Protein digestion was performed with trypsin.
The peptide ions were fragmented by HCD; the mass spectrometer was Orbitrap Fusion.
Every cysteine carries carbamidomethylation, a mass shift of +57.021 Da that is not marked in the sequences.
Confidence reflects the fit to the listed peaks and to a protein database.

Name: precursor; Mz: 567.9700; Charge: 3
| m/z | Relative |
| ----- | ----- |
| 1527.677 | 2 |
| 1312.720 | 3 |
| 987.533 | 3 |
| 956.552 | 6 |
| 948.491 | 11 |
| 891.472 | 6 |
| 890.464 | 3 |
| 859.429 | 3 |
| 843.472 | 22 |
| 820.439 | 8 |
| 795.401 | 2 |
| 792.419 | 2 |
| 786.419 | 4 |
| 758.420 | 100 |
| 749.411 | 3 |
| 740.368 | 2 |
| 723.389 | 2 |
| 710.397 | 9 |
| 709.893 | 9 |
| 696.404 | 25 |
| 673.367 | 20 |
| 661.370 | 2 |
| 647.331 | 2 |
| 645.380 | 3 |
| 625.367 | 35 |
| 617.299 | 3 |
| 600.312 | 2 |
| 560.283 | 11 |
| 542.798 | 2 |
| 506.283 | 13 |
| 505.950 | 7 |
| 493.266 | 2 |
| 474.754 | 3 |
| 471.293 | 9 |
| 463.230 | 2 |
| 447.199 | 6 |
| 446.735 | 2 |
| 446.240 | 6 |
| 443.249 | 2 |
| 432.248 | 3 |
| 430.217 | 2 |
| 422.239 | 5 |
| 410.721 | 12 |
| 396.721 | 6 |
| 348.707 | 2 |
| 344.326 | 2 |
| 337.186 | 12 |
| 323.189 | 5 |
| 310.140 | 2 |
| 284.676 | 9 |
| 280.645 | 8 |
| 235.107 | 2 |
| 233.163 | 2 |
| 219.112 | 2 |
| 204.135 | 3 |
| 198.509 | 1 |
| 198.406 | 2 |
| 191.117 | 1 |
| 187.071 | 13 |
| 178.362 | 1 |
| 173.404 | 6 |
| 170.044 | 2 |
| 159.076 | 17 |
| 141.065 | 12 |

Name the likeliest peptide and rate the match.
GEPPDHLLFAGPPGLGK [0.99]

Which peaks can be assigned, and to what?
159.076 -> a(2); 187.071 -> b(2); 191.117 -> int FA-CO; 204.135 -> y(2); 219.112 -> int FA; 284.676 -> y(6)^2; 310.140 -> int PPD; 348.707 -> y(8)^2; 422.239 -> y(9)^2; 430.217 -> b(8)^2; 447.199 -> int PPDH; 463.230 -> int PDHL; 471.293 -> y(5); 505.950 -> y(15)^3; 560.283 -> int PPDHL; 625.367 -> y(7); 661.370 -> y(13)^2; 673.367 -> int PPDHLL; 696.404 -> y(8); 709.893 -> y(14)^2; 710.397 -> y(14)^2 M+1; 749.411 -> y(15)-H2O^2; 758.420 -> y(15)^2; 843.472 -> y(9); 859.429 -> b(8); 956.552 -> y(10)